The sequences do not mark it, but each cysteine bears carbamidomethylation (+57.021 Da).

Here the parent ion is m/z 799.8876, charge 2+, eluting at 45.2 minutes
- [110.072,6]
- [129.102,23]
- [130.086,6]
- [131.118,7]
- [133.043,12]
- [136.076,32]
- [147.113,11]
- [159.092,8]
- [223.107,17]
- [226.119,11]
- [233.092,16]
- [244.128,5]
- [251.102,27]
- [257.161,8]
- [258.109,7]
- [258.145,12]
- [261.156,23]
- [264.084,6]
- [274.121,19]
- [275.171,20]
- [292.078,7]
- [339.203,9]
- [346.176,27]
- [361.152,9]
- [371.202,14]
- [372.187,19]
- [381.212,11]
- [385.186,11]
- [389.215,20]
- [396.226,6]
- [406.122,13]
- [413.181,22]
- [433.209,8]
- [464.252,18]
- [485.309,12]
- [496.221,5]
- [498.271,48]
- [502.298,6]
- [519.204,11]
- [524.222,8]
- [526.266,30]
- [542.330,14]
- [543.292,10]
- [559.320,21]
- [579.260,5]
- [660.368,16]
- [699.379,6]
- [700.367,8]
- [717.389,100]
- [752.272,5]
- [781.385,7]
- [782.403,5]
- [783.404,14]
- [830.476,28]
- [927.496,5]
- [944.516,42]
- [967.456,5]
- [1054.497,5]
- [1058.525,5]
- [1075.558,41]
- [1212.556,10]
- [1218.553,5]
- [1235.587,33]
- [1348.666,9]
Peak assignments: y1 at 147.113, y2 at 261.156, y3 at 389.215, y4 at 502.298, y5 at 559.320, y6 at 660.368, y7 at 717.389, y8 at 830.476, y9 at 944.516, y10 at 1075.558, y11 at 1235.587, y12 at 1348.666, b2 at 251.102, b4 at 524.222, y1-H2O at 129.102, y1-NH3 at 130.086, y2-NH3 at 244.128, y3-H2O at 371.202, y3-NH3 at 372.187, y7-H2O at 699.379, y7-NH3 at 700.367, y9-NH3 at 927.496, y9-NH3++ at 464.252, y10-NH3 at 1058.525, y11-NH3 at 1218.553, b2-H2O at 233.092, b3-H2O at 346.176, b6-NH3 at 752.272, a2 at 223.107, a4 at 496.221, internal-CM-CO at 264.084, internal-LC at 274.121, internal-CM at 292.078, internal-SLC at 361.152, internal-CMN at 406.122, internal-LCMN at 519.204, Imm-C(cam) at 133.043, Imm-Y at 136.076
Peptide matches:
  YSLCMNIGTGIQNK | 99%
PTMs: only the fixed ones
Calculated monoisotopic mass: 1597.7592 Da
Precursor error: +0.9 ppm
Backbone bonds with an ion: 12 of 13
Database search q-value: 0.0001
Taxon: Psylliodes chrysocephalus
Stretches of unproven order: Y1-S2

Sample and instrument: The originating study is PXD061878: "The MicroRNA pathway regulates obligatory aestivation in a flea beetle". Organism: Psylliodes chrysocephalus. Conditions of this sample: material: whole body, adult females (pool of 4). Digest: trypsin. Peptides were fragmented with HCD and the spectra were recorded on Q Exactive.